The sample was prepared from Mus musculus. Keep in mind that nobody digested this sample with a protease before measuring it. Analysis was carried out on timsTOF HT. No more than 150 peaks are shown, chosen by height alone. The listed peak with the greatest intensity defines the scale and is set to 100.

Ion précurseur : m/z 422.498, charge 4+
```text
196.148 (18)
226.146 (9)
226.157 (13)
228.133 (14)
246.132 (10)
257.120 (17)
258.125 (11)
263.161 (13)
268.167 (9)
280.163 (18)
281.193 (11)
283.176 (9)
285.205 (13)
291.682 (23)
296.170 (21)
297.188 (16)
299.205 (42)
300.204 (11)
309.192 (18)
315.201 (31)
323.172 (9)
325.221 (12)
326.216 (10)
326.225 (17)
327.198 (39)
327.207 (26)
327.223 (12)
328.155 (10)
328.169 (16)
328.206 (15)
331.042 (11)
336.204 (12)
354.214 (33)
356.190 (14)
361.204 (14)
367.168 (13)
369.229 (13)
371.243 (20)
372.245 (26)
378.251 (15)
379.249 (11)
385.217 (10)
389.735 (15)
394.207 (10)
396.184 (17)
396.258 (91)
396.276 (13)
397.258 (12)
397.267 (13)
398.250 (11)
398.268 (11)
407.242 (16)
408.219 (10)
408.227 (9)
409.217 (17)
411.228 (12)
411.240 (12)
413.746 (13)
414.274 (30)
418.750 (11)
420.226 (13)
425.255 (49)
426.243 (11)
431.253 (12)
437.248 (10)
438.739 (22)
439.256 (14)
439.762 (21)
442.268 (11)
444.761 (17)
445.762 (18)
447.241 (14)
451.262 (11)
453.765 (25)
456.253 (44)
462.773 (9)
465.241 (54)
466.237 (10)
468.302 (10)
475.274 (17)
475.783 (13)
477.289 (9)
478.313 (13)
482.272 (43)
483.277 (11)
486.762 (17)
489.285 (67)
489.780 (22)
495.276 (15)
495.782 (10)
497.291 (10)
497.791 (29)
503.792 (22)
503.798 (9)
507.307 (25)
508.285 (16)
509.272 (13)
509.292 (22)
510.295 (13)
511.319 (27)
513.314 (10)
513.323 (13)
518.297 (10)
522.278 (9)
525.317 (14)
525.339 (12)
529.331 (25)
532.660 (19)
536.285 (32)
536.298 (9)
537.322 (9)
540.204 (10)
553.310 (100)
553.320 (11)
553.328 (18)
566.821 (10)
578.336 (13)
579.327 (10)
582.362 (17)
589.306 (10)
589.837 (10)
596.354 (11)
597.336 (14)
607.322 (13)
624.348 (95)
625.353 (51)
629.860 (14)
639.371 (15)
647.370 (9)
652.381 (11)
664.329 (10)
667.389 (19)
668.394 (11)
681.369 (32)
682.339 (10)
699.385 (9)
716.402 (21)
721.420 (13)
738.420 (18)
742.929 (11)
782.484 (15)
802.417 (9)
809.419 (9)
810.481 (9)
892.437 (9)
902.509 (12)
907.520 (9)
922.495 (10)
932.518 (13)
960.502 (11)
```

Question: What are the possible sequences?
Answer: APKGAQAPKGAQAPVKAP, probability 99%

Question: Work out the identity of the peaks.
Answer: {"268.167": "int APV", "280.163": "b_3-NH3", "283.176": "y_6-NH3++", "291.682": "y_6++", "297.188": "b_3", "315.201": "y_3", "336.204": "b_4-H2O", "354.214": "b_4", "361.204": "b_8++", "385.217": "int KGAQ", "397.258": "a_5", "407.242": "b_5-H2O", "408.227": "b_5-NH3", "411.228": "y_9-NH3++", "414.274": "y_4", "425.255": "b_5", "444.761": "b_10-H2O++", "453.765": "b_10++", "475.274": "y_10-NH3++", "482.272": "int PKGAQ", "483.277": "int PKGAQ iso1", "489.285": "b_11++", "511.319": "y_5", "525.317": "a_6", "536.285": "b_6-NH3", "553.310": "b_6", "582.362": "y_6", "596.354": "a_7", "607.322": "b_7-NH3", "624.348": "b_7", "625.353": "b_7 iso1", "667.389": "y_14++"}

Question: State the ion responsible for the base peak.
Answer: m/z 553.310: b_6, the first 6 residues (APKGAQ), charge 1+.

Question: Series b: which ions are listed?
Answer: b3, b4, b5, b6, b7, b8, b10 and b11.